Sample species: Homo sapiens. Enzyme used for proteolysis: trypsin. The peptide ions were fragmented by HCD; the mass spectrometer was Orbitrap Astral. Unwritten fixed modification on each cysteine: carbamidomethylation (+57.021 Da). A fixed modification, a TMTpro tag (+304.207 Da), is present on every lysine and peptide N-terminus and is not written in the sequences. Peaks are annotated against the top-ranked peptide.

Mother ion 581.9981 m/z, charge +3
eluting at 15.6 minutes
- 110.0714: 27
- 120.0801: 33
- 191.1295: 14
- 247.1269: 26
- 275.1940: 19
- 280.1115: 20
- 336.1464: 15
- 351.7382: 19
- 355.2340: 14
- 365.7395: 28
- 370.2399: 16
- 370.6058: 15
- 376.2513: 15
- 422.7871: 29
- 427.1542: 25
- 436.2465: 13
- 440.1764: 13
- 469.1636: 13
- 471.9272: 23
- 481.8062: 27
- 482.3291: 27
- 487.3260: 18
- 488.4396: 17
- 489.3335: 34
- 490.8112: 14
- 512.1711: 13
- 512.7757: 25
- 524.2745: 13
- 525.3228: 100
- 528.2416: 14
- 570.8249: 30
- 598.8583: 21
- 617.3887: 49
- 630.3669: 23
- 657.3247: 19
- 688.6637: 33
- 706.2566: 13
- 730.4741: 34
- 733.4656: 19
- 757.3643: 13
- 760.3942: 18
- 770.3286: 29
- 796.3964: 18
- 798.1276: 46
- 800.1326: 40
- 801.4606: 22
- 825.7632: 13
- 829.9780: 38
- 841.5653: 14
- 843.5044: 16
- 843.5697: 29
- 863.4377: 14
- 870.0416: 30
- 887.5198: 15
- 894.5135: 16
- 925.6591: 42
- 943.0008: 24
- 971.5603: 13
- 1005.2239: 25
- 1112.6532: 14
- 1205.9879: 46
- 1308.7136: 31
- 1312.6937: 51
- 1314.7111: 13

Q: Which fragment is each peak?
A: 247.1269: y2 +DI, 376.2513: b1 +A, 489.3335: b2 +L, 617.3887: b3 +Q, 730.4741: b4 +L, 490.8112: b6++ +LH, 570.8249: b7++ +C, 481.8062: b6-H2O++, 355.2340: int LQL, 110.0714: Imm-H, 120.0801: Imm-F

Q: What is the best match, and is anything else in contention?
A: ALQLLHCFPLDI
Posterior probability: 99%

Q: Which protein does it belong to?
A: Ubiquitin-like modifier-activating enzyme 6 (UBA6, A0AVT1), residues 715 to 726.

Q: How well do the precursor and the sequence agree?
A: Error +0.6 ppm vs. calculated m/z 581.9977.